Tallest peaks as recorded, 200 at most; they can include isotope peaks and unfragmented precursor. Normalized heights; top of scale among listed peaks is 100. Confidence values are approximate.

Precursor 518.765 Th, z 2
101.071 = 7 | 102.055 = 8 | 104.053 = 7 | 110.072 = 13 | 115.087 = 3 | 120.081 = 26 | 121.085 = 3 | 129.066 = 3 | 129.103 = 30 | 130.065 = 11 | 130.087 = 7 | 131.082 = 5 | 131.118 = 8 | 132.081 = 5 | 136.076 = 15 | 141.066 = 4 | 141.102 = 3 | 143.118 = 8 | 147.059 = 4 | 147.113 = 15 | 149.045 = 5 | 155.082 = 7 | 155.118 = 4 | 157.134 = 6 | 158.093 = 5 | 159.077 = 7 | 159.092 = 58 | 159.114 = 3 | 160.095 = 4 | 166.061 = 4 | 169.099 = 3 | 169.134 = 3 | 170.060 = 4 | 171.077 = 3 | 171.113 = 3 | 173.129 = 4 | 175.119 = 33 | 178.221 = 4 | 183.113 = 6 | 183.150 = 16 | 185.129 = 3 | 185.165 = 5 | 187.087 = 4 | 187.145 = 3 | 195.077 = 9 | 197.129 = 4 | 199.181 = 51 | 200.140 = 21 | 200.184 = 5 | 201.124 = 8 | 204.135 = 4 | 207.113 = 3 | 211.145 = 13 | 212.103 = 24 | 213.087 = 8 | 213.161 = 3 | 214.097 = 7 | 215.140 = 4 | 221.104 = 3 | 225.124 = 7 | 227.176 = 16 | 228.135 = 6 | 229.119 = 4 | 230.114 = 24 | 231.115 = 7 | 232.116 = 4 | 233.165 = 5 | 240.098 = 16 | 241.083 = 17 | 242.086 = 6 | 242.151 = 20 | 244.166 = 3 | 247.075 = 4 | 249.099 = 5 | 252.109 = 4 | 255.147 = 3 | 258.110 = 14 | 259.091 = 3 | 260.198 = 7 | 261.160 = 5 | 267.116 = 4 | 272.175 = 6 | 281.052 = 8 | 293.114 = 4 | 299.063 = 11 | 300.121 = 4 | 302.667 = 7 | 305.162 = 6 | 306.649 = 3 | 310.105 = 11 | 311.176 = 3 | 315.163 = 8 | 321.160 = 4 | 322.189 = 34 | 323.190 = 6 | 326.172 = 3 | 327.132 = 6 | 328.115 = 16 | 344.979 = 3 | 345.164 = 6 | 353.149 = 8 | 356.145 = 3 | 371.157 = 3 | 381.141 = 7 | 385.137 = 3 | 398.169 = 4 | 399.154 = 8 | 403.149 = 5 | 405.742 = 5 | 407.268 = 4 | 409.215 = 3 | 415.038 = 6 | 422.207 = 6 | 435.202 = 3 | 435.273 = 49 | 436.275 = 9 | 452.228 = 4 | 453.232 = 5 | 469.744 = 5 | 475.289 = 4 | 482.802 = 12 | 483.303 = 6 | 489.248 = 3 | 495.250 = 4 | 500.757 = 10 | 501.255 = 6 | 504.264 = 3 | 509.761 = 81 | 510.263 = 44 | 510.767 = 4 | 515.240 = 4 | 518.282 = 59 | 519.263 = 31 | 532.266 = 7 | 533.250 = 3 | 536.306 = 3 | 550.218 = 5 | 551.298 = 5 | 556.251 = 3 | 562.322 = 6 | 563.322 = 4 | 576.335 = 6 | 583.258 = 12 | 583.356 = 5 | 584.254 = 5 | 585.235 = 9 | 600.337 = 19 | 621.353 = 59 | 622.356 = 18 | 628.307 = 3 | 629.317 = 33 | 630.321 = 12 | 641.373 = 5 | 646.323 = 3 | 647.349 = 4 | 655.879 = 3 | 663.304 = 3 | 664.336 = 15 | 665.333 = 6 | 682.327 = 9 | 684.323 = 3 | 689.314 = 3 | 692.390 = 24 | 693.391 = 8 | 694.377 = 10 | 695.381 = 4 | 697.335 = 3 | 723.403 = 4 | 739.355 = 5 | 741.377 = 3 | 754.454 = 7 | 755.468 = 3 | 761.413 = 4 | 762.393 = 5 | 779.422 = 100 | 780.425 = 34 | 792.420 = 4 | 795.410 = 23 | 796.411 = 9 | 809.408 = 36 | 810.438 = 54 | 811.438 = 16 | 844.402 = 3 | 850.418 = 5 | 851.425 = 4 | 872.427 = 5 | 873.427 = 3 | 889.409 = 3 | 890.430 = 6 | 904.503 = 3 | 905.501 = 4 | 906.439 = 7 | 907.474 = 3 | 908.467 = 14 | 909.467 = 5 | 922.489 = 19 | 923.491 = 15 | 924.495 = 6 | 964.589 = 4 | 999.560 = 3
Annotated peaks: 175.119 (y1), 322.189 (y2), 435.273 (y3), 621.353 (y4), 311.176 (y4++), 692.390 (y5), 779.422 (y6), 908.467 (y7), 258.110 (b2), 158.093 (y1-NH3), 305.162 (y2-NH3), 302.667 (y4-NH3++), 761.413 (y6-H2O), 762.393 (y6-NH3), 240.098 (b2-H2O), 241.083 (b2-NH3), 327.132 (b3-H2O), 328.115 (b3-NH3), 398.169 (b4-H2O), 399.154 (b4-NH3), 584.254 (b5-H2O), 585.235 (b5-NH3), 697.335 (b6-H2O), 844.402 (b7-H2O), 101.071 (a1), 230.114 (a2), 509.761 (parent-H2O++), 131.082 (internal SA-CO), 141.066 (internal SA-H2O), 159.077 (internal SA), 233.165 (internal IF-CO), 261.160 (internal IF), 102.055 (immonium E), 120.081 (immonium F), 159.092 (immonium W), 121.085 (immonium F isotope), 160.095 (immonium W isotope), 242.086 (b2-NH3 isotope), 323.190 (y2 isotope), 436.275 (y3 isotope), 510.263 (parent-H2O++ isotope), 510.767 (parent-H2O++ 2nd isotope), 622.356 (y4 isotope), 693.391 (y5 isotope), 780.425 (y6 isotope), 909.467 (y7 isotope)
Rank 1: QESAWIFR [0.99]
Monoisotopic mass: 1035.5138 Da | Backbone bonds with an ion: 7 of 7 | Residues the ladder does not order: none

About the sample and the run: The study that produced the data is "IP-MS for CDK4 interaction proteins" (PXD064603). Sample species: Homo sapiens. The sample was digested using trypsin. Instrument: Orbitrap Fusion Lumos (fragmentation by HCD).